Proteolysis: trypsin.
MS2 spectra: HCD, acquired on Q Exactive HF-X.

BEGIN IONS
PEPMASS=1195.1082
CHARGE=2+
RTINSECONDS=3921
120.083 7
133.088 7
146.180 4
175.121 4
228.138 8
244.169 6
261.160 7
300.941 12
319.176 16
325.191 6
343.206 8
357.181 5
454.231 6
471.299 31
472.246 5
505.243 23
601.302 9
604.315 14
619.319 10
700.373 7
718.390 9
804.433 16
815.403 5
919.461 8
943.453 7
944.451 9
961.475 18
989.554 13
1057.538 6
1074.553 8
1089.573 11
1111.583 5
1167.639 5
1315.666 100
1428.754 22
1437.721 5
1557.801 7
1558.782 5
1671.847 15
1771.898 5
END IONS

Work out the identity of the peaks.
120.08 -> F immonium; 175.12 -> y1; 319.18 -> y3; 325.19 -> b4-H2O; 343.21 -> b4; 357.18 -> NEL internal; 454.23 -> b5-H2O; 472.25 -> b5; 505.24 -> y5; 601.30 -> b6-H2O; 604.32 -> y6; 619.32 -> b6; 700.37 -> b7-H2O; 718.39 -> b7; 804.43 -> y8; 815.40 -> b8-NH3; 919.46 -> y9; 944.45 -> b9-NH3; 961.48 -> b9; 1057.54 -> b10-NH3; 1074.55 -> b10; 1089.57 -> y11; 1315.67 -> y13; 1428.75 -> y14; 1557.80 -> y15; 1671.85 -> y16

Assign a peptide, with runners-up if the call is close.
AGLTEFVNELPEGLDSIVGESGR
Reliability: very strong, 99%